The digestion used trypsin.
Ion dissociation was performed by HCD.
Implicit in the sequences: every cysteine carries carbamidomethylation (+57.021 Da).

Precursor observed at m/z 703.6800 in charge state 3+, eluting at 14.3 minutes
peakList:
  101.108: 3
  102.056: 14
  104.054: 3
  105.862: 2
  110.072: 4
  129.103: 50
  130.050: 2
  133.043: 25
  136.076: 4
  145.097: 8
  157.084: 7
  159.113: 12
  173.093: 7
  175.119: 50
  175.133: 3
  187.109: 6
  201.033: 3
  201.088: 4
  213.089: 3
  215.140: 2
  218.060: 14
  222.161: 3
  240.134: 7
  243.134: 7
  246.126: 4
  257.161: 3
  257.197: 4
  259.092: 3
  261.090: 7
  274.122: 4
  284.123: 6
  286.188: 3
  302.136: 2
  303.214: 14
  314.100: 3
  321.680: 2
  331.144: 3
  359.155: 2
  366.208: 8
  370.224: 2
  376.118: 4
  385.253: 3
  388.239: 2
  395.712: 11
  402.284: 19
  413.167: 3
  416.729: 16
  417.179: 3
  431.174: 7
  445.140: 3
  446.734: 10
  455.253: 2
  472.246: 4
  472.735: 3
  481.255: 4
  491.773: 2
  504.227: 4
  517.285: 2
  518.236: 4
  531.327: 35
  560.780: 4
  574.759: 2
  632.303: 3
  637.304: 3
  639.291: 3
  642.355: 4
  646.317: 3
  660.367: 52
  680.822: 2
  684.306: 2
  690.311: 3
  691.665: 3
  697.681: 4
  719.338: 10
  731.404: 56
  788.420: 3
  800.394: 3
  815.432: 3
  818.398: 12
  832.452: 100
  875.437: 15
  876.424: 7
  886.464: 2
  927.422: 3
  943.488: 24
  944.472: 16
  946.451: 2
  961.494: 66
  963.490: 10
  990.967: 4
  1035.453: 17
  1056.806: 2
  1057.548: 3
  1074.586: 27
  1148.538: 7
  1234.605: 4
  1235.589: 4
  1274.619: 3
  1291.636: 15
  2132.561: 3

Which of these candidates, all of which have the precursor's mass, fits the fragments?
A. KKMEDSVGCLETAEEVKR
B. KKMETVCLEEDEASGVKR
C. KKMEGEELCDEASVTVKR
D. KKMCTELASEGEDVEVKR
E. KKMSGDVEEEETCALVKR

A, that is, KKMEDSVGCLETAEEVKR. Count the b and y ions that match: 28 for A, 8 for B, 8 for C, 9 for D and 9 for E.

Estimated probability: 99%
Peak annotations: 832.452 is y7 | 961.494 is y8 | 731.404 is y6 | 660.367 is y5 | 175.119 is y1 | 129.103 is b2^2 | 531.327 is y4 | 1074.586 is y9 | 133.043 is imm C(cam) | 943.488 is y8-H2O | 402.284 is y3 | 1035.453 is b9 | 944.472 is y8-NH3 | 416.729 is y7^2 | 1291.636 is y11 | 875.437 is b8 | 102.056 is imm E | 303.214 is y2 | 218.060 is internal GC | 818.398 is b7 | 159.113 is internal SV-CO | 719.338 is b6 | 366.208 is y6^2 | 145.097 is internal TA-CO | 173.093 is internal TA | 261.090 is internal ME | 243.134 is internal LE | 1148.538 is b10 | 431.174 is internal EDSV | 284.123 is internal DSV-H2O | 187.109 is internal SV | 246.126 is internal CL-CO | 518.236 is b9^2 | 990.967 is y17^2 | 642.355 is y5-H2O | 257.197 is b2 | 472.246 is y8-H2O^2 | 201.088 is internal AE | 376.118 is internal MED | 274.122 is internal CL | 1234.605 is y10 | 481.255 is y8^2 | 697.681 is p-H2O^3 | 815.432 is y7-NH3 | 632.303 is b5 | 257.161 is y4-H2O^2 | 472.735 is y8-NH3^2 | 104.054 is imm M | 800.394 is b7-H2O | 101.108 is a1 | 286.188 is y2-NH3 | 646.317 is y11^2 | 1274.619 is y11-NH3 | 259.092 is internal EE | 637.304 is y11-H2O^2 | 385.253 is y3-NH3 | 639.291 is b11^2 | 1057.548 is y9-NH3 | 331.144 is internal GCL | 215.140 is internal LE-CO | 321.680 is y5-H2O^2 | 359.155 is internal DSVG | 370.224 is b3-H2O | 680.822 is b12-H2O^2 | 302.136 is internal DSV | 517.285 is b4 | 388.239 is b3